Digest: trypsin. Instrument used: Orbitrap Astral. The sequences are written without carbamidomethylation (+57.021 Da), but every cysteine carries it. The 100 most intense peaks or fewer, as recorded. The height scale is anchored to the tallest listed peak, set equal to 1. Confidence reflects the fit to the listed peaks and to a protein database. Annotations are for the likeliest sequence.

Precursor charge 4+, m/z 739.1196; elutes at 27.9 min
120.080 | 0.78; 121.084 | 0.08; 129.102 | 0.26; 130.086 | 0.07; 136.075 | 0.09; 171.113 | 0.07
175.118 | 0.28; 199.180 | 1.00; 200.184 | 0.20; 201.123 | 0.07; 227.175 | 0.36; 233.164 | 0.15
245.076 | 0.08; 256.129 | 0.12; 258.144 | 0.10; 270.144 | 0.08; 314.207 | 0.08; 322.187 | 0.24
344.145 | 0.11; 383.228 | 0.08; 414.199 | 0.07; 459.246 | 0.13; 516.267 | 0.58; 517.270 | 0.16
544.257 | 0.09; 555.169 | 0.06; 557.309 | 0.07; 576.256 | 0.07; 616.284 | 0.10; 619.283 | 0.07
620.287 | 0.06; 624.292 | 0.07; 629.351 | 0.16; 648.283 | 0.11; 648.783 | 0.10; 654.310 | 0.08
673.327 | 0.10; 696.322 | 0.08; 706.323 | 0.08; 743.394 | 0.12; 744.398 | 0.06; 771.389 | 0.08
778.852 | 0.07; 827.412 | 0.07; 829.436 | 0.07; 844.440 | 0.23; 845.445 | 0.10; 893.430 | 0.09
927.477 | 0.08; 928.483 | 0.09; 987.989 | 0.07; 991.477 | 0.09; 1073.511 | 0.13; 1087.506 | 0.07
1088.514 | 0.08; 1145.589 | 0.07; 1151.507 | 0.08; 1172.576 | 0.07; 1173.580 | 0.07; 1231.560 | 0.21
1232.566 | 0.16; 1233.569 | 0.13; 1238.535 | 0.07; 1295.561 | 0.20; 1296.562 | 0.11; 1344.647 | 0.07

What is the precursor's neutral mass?
The expression (m/z − 1.00728) × 4 evaluates to 2952.449 Da.

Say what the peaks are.
175.118 is y1 +R, 322.187 is y2 +F, 459.246 is y3 +H, 516.267 is y4 +G, 629.351 is y5 +I, 743.394 is y6 +N, 844.440 is y7 +T, 991.477 is y8 +M[Oxidation], 1151.507 is y9 +C, 576.256 is y9(2+), 1238.535 is y10 +S, 1295.561 is y11 +G, 648.283 is y11(2+), 227.175 is b2 +LL, 314.207 is b3 +S, 827.412 is y7-NH3, 927.477 is y8-CH4SO, 1087.506 is y9-CH4SO, 544.257 is y9-CH4SO(2+), 1231.560 is y11-CH4SO, 616.284 is y11-CH4SO(2+), 1344.647 is y12-CH4SO, 383.228 is b4-H2O, 199.180 is a2, 171.113 is int. IG, 201.123 is int. LS, 245.076 is int. DE, 258.144 is int. EK, 344.145 is int. DEV, 414.199 is int. VQGE, 120.080 is imm F, 121.084 is imm F M+1, 200.184 is a2 M+1, 517.270 is y4 M+1, 648.783 is y11(2+) M+1, 744.398 is y6 M+1, 845.445 is y7 M+1, 1088.514 is y9-CH4SO M+1, 1232.566 is y11-CH4SO M+1, 1233.569 is y11-CH4SO M+2, 1296.562 is y11 M+1

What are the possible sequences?
LLSSVQGEKIDEVFIGSCM[Oxidation]TNIGHFR
Probability correct: 99%

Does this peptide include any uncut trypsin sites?
1, C-terminal to K9.

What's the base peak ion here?
The m/z 199.180 peak is a2, meaning the first 2 residues (LL), charge 1+, minus CO.

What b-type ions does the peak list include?
b2 and b3.